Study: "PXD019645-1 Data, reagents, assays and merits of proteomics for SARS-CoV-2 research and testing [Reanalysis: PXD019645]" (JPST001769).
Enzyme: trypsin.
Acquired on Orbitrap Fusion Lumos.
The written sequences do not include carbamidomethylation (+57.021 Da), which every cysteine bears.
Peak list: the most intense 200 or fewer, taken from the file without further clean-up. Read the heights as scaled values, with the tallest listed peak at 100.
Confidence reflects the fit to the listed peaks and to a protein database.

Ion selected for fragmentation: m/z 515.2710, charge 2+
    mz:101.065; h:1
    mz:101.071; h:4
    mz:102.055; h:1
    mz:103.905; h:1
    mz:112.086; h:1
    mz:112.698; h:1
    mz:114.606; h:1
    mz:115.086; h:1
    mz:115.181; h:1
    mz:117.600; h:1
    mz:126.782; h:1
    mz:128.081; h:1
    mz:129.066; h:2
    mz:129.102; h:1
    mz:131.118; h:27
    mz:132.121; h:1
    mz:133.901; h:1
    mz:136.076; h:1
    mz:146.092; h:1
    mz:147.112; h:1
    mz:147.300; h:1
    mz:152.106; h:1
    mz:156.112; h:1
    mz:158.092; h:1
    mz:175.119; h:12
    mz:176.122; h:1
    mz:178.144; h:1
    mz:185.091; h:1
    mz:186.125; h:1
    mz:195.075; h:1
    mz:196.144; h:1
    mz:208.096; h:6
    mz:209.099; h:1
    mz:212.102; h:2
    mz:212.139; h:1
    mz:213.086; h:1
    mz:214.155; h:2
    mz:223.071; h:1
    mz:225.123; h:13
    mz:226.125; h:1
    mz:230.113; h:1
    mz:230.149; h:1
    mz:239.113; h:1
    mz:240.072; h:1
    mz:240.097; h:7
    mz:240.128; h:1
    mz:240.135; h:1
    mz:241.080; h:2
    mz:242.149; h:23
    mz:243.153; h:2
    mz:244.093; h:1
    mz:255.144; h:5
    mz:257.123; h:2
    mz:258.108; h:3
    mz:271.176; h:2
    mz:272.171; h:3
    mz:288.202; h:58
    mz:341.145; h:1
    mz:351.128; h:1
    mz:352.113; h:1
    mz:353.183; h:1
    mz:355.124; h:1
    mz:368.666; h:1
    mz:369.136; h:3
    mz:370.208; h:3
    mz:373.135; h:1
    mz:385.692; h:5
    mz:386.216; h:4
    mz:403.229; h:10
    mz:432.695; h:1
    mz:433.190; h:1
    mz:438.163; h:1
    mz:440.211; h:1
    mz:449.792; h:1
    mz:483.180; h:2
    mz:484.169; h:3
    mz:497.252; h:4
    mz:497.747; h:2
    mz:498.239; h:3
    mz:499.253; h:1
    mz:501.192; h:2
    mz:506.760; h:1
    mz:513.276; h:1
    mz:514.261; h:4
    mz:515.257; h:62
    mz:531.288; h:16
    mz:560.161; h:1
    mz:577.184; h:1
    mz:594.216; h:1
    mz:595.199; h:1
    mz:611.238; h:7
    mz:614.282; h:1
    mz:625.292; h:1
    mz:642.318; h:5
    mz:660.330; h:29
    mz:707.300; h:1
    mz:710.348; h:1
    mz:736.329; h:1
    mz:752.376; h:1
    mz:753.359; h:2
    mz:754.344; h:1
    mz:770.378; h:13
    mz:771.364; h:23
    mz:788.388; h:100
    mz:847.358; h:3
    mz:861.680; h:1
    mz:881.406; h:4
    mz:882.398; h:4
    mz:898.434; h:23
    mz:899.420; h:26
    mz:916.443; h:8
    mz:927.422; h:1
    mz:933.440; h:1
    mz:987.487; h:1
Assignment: LQQEQDLR (0.99)
Calculated monoisotopic mass: 1028.5251 Da | Explained intensity: 68% | Precursor neutral mass: 1028.527 Da | Stretches of unproven order: none
Assigned peaks: 175.119 y1, 288.202 y2, 403.229 y3, 531.288 y4, 660.330 y5, 788.388 y6, 916.443 y7, 242.149 b2, 370.208 b3, 499.253 b4, 158.092 y1-NH3, 271.176 y2-NH3, 513.276 y4-H2O, 642.318 y5-H2O, 770.378 y6-H2O, 771.364 y6-NH3, 385.692 y6-H2O 2+, 898.434 y7-H2O, 899.420 y7-NH3, 225.123 b2-NH3, 353.183 b3-NH3, 214.155 a2, 506.760 p-NH3 2+, 230.113 int(QE-CO), 240.097 int(QE-H2O), 244.093 int(QD), 257.123 int(QQ), 258.108 int(QE), 355.124 int(EQD-H2O), 373.135 int(EQD), 501.192 int(QEQD), 101.071 imm(Q), 102.055 imm(E), 112.086 imm(R-NH3), 176.122 y1 13C, 226.125 b2-NH3 13C, 243.153 b2 13C